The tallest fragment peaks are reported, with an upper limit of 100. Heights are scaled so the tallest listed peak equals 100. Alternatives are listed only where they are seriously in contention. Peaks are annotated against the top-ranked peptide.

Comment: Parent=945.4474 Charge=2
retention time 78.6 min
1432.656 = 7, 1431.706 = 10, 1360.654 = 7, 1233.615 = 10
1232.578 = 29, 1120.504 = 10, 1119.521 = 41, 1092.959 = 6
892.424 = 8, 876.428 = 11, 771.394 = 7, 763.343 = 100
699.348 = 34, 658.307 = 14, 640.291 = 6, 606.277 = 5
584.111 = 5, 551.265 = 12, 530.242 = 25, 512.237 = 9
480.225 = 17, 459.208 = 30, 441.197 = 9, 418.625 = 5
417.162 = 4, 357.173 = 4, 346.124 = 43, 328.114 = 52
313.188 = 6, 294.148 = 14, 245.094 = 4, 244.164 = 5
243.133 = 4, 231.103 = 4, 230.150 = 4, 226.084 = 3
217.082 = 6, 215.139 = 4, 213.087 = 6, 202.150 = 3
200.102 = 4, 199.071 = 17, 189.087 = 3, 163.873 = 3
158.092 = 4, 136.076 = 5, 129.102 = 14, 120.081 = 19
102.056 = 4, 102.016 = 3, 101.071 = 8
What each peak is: 294.148 is y2; 480.225 is y3; 551.265 is y4; 763.343 is y6; 876.428 is y7; 1119.521 is y9; 1360.654 is y11; 1431.706 is y12; 217.082 is b2; 346.124 is b3; 459.208 is b4; 530.242 is b5; 658.307 is b6; 771.394 is b7; 129.102 is y1-H2O; 230.150 is y2-CH4SO; 699.348 is y6-CH4SO; 199.071 is b2-H2O; 328.114 is b3-H2O; 441.197 is b4-H2O; 512.237 is b5-H2O; 640.291 is b6-H2O; 189.087 is a2; 200.102 is internal-AQ; 213.087 is internal-PD; 215.139 is internal-EL-CO; 243.133 is internal-EL; 313.188 is internal-LAQ; 101.071 is immonium Q; 102.056 is immonium E
ID: DTELAQINELPDAWM(+15.99)K - 99%
Elemental formula: C82H128N20O29S; Theoretical neutral mass: 1888.8877 Da; Cleavages seen: 11 of 15; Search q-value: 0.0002; From protein: Male fertility factor kl5 (kl-5, Q5LJN5); Location: 1258-1273; Observed mass: 1888.880 Da

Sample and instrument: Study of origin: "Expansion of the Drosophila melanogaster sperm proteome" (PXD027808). In terms of species, the sample is from Drosophila melanogaster. Experimental condition: strain: w1118; material: sperm from seminal vesicles; time: 7 days old; medium: cornmeal medium. The protein sample was treated with trypsin for digestion. Spectra from Q Exactive.